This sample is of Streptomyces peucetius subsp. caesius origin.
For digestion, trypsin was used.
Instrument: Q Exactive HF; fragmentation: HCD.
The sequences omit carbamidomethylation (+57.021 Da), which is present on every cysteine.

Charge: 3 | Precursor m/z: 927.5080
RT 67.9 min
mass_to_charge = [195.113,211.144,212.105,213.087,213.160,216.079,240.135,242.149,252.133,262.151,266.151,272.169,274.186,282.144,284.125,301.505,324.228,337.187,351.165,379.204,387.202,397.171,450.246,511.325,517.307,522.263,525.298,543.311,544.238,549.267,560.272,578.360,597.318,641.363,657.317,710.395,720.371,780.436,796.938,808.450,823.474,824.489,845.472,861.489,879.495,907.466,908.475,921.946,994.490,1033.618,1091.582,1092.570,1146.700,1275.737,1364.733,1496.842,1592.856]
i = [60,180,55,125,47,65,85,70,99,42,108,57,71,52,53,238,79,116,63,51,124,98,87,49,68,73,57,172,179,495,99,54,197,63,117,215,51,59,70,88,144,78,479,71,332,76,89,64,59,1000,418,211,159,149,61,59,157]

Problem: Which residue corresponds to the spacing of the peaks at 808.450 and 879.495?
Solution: The interval measures 71.045 and matches alanine (A), residue mass 71.037.

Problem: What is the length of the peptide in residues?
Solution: Its length is 26 residues.

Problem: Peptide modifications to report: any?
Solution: None.

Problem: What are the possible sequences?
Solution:
* KALTEPPAAPDPPGYELPLLLFAGFR	99%

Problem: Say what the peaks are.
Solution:
195.113,int. PP
211.144,int. LP
213.087,int. PD
240.135,int. PAA
252.133,int. PPG
266.151,int. PPA
284.125,int. APD
324.228,int. LPL
337.187,int. PPAA
379.204,y3
450.246,y4
517.307,y9(2+)
525.298,b5-H2O
543.311,b5
544.238,int. PPGYE
549.267,int. PPAAPD
560.272,int. PGYEL
597.318,y5
657.317,int. PPGYEL
710.395,y6
796.938,y14(2+)
808.450,b8
823.474,y7
845.472,y15(2+)
861.489,b9-H2O
879.495,b9
1033.618,y9
1091.582,b11
1146.700,y10
1275.737,y11
1592.856,y14

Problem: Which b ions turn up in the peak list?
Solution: b5, b8, b9 and b11.

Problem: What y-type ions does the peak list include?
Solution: y3, y4, y5, y6, y7, y9, y10, y11, y14 and y15.